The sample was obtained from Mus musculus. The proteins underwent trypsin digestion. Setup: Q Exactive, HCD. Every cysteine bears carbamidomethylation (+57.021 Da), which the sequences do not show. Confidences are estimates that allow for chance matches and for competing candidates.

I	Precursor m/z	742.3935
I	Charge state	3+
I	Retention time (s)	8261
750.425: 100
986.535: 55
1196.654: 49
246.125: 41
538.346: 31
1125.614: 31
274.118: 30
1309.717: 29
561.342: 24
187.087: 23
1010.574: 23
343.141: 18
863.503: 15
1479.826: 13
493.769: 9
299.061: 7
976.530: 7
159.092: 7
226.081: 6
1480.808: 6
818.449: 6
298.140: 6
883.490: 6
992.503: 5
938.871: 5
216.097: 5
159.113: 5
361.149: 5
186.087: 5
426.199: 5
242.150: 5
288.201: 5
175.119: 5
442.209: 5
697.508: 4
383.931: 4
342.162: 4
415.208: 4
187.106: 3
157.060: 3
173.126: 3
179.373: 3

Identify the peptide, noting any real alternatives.
SWSVSQAGLLADFIPDHLLR
P(correct): 99%
Runners-up: none found

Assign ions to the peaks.
W immonium: 159.092
SV-28 internal: 159.113
y1: 175.119
SV internal: 187.106
SQ internal: 216.097
AGL internal: 242.150
a2: 246.125
b2: 274.118
y2: 288.201
b3-18: 343.141
b3: 361.149
b4-18: 442.209
y4: 538.346
y6: 750.425
y7: 863.503
y16^2: 883.490
y18^2: 976.530
y8: 1010.574
y9: 1125.614
y10: 1196.654
y11: 1309.717
y13: 1479.826

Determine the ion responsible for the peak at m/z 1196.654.
Ion y10 is the peak at m/z 1196.654: the last 10 residues (ADFIPDHLLR), charge 1+.